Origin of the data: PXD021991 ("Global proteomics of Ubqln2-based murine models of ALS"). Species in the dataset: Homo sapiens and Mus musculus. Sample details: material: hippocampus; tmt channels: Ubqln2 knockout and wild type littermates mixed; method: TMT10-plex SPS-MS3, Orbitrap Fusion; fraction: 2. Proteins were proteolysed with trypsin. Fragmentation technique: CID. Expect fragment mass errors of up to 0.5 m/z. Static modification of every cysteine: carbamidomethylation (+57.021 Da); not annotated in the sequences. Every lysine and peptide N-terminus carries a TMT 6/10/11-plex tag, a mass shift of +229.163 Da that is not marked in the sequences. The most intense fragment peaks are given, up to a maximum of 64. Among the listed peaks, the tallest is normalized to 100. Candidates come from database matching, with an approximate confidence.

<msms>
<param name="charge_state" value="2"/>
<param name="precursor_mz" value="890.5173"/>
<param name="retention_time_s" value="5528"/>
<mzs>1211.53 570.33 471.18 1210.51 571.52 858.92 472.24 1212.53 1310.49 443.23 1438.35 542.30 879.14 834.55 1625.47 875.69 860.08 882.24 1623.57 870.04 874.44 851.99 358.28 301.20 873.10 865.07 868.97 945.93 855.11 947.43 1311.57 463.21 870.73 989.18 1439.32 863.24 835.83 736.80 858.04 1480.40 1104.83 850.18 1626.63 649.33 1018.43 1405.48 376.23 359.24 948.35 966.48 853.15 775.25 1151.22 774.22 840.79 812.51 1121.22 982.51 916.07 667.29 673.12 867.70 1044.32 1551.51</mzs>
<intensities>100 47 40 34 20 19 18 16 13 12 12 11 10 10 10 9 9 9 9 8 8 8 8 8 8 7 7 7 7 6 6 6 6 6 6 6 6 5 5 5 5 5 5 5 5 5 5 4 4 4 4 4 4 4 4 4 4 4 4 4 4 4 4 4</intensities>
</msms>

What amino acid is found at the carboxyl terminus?
Lysine (K)

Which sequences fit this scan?
AGLVPFTESSVSK
Probability: 99%

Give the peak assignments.
301.20: b1, 376.23: y1, 443.23: a3, 463.21: y2, 471.18: b3, 472.24: b3 isotope, 542.30: a4, 570.33: b4, 571.52: b4 isotope, 667.29: b5, 966.48: y7, 1210.51: y9

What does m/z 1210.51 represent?
The peak at m/z 1210.51 is y9: the last 9 residues (PFTESSVSK), charge 1+.